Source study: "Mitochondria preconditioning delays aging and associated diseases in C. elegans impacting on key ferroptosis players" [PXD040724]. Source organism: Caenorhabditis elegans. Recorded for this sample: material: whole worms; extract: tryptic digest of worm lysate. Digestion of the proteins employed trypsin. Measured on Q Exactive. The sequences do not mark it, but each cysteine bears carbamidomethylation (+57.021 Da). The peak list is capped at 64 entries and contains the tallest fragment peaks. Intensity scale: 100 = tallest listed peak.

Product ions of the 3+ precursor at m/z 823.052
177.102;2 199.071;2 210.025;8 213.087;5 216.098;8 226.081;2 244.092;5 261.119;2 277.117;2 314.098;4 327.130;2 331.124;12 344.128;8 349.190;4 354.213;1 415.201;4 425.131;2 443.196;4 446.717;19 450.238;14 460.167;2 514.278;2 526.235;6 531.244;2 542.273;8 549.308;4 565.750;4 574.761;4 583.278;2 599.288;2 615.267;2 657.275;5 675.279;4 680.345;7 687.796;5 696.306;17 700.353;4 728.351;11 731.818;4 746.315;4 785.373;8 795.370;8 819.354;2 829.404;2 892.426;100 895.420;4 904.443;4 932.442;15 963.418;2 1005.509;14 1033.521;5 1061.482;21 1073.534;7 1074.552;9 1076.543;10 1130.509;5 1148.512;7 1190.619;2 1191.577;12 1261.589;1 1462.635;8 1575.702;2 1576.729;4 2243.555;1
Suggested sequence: LGSHFWGFESQDALPDMVTMAK 0.99
Share of listed intensity explained: 80% | Cleavages seen: 15 of 21 | Protein: Alanine--glyoxylate aminotransferase 2, mitochondrial (CELE_T09B4.8, O02158) | Residues: 269-290 | Taxon: Caenorhabditis elegans | Measured neutral mass: 2466.134 Da | Order not shown by the fragments: L1-F5, M20-K22
Fragment annotation:
177.102;2(none) 199.071;2(none) 210.025;8(none) 213.087;5(int PD) 216.098;8(int SQ) 226.081;2(none) 244.092;5(int QD) 261.119;2(none) 277.117;2(int FE) 314.098;4(none) 327.130;2(none) 331.124;12(int SQD) 344.128;8(int PDM) 349.190;4(y3+) 354.213;1(none) 415.201;4(none) 425.131;2(none) 443.196;4(int PDMV) 446.717;19(y8++) 450.238;14(y4+) 460.167;2(int ESQD) 514.278;2(a5+) 526.235;6(none) 531.244;2(b9++) 542.273;8(b5+) 549.308;4(y5+) 565.750;4(b10-H2O++) 574.761;4(b10++) 583.278;2(none) 599.288;2(none) 615.267;2(none) 657.275;5(none) 675.279;4(int PDMVTM) 680.345;7(y6+) 687.796;5(b12-NH3++) 696.306;17(b12++) 700.353;4(a6+) 728.351;11(b6+) 731.818;4(b13++) 746.315;4(none) 785.373;8(b7+) 795.370;8(y7+) 819.354;2(none) 829.404;2(none) 892.426;100(y8+) 895.420;4(none) 904.443;4(a8+) 932.442;15(b8+) 963.418;2(none) 1005.509;14(y9+) 1033.521;5(none) 1061.482;21(b9+) 1073.534;7(none) 1074.552;9(none) 1076.543;10(y10+) 1130.509;5(b10-H2O+) 1148.512;7(b10+) 1190.619;2(none) 1191.577;12(y11+) 1261.589;1(none) 1462.635;8(b13+) 1575.702;2(none) 1576.729;4(none) 2243.555;1(none)